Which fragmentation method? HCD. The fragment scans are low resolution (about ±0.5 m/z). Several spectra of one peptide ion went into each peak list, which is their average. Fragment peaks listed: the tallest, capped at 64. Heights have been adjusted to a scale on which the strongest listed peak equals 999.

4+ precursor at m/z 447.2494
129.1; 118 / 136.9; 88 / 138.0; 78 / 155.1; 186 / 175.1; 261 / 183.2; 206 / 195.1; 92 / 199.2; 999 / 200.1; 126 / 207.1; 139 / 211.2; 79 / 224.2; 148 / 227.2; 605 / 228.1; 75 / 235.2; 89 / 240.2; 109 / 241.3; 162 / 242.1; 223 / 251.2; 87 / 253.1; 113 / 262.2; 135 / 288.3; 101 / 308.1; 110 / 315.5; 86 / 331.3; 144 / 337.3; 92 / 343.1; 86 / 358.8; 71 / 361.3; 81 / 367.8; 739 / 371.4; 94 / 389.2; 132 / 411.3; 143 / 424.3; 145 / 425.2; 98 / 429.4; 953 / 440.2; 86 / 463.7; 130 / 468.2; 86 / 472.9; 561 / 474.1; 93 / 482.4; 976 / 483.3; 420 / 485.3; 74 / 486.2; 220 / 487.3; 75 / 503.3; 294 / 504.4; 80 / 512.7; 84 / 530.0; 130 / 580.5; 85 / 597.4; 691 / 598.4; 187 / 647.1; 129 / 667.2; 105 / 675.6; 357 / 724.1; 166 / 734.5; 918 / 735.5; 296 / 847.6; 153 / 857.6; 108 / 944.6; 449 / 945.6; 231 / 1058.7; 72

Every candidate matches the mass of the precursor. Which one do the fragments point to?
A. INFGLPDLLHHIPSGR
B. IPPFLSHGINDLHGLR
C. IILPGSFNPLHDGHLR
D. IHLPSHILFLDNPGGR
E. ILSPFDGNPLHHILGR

Option C. Matched ions (b and y): 3 for A, 8 for B, 21 for C, 8 for D and 4 for E.

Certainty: 99%
What each peak is:
y1 175.1
a2 199.2
b2 227.2
y2 288.3
y6-H2O(2+) 358.8
y6(2+) 367.8
y7(2+) 424.3
y8(2+) 472.9
y4 482.4
y4 13C 483.3
y9(2+) 530.0
y5 597.4
y5 13C 598.4
y11(2+) 647.1
y12(2+) 675.6
y13(2+) 724.1
y6 734.5
y6 13C 735.5
y7 847.6
y8 944.6
y8 13C 945.6
y9 1058.7